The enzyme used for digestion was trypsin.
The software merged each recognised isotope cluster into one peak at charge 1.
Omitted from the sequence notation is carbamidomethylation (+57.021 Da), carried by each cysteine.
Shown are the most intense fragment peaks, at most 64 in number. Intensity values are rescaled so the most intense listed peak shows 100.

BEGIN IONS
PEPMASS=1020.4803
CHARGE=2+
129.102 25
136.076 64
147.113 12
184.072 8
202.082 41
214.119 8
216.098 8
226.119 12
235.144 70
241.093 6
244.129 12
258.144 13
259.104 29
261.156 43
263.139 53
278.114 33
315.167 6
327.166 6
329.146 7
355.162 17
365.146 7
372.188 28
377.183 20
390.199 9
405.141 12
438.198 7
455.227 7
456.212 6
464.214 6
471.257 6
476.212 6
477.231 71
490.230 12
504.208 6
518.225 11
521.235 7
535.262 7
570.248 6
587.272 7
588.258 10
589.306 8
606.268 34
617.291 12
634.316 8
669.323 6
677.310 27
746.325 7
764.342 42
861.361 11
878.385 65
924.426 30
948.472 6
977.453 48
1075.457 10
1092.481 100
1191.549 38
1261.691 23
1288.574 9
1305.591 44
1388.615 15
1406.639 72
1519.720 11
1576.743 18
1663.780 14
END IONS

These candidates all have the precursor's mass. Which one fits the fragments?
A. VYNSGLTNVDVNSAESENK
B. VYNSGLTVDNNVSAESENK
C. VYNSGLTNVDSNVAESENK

Option A: VYNSGLTNVDVNSAESENK. Matched b and y fragment ions: 22 for A, 18 for B and 20 for C.

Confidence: firm, 99%
Ion assignments: y(1)-H2O at 129.102, imm Y at 136.076, y(1) at 147.113, int(NS-H2O) at 184.072, int(NS) at 202.082, int(NV) at 214.119, int(TN) at 216.098, a(2) at 235.144, int(NSG-H2O) at 241.093, y(2)-NH3 at 244.129, int(SGL) at 258.144, int(NSG) at 259.104, y(2) at 261.156, b(2) at 263.139, int(YN) at 278.114, int(TNV) at 315.167, int(NVD) at 329.146, int(YNS) at 365.146, y(3)-H2O at 372.188, b(3) at 377.183, y(3) at 390.199, b(4) at 464.214, y(4) at 477.231, b(5)-NH3 at 504.208, b(5) at 521.235, y(11)-H2O 2+ at 587.272, y(5)-H2O at 588.258, y(5) at 606.268, b(6)-NH3 at 617.291, b(6) at 634.316, y(6) at 677.310, y(7)-H2O at 746.325, y(7) at 764.342, y(8)-NH3 at 861.361, y(8) at 878.385, b(9) at 948.472, y(9) at 977.453, y(10)-NH3 at 1075.457, y(10) at 1092.481, y(11) at 1191.549, y(12)-NH3 at 1288.574, y(12) at 1305.591, y(13) at 1406.639, y(14) at 1519.720, y(15) at 1576.743, y(16) at 1663.780